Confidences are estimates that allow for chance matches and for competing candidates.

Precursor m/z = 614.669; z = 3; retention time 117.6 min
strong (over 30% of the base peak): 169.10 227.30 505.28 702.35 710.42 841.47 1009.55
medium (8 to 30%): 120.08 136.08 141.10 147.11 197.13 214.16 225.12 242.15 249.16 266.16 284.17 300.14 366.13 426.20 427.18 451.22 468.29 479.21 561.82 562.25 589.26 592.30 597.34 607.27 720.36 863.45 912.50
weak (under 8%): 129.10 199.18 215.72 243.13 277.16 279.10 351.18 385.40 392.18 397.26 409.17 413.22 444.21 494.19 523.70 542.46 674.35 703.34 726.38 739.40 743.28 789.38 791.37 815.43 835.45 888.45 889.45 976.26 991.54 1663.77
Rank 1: QLSDYIIPAMLEALHK
How sure: 99%
Lower-ranked matches: none found
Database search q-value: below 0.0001
Measured neutral mass: 1840.985 Da
Residues the ladder does not order: Q1-L2, S3-D4
Peak labels: 1009.55 y9; 505.28 y9^2; 169.10 internal-PA; 841.47 y7; 702.35 b6-H2O; 710.42 y6; 912.50 y8; 136.08 imm. Y; 589.26 b5-H2O; 141.10 internal-PA-CO; 479.21 internal-LSDY; 214.16 a2; 284.17 y2; 597.34 y5; 720.36 b6; 366.13 internal-SDY; 607.27 b5; 147.11 y1; 468.29 y4; 427.18 b4-NH3; 300.14 internal-PAM; 426.20 b4-H2O; 561.82 y10^2; 225.12 b2-NH3; 249.16 internal-YI-CO; 242.15 b2; 266.16 y2-H2O; 397.26 y3; 392.18 internal-DYI; 413.22 internal-IPAM; 277.16 internal-YI; 279.10 internal-DY; 444.21 b4; 815.43 b7-H2O; 991.54 y9-H2O; 129.10 y1-H2O; 243.13 internal-LE

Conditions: Species: Arabidopsis thaliana. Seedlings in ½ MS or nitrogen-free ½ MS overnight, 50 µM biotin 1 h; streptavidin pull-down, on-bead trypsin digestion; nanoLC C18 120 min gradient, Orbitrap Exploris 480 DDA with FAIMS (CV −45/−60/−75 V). Experimental condition: strain: Col-0; material: seedlings, 7-day-old; extract: streptavidin pull-down of biotinylated proteins, on-bead trypsin digest. For digestion, trypsin was used. Setup: Orbitrap Exploris 480, HCD.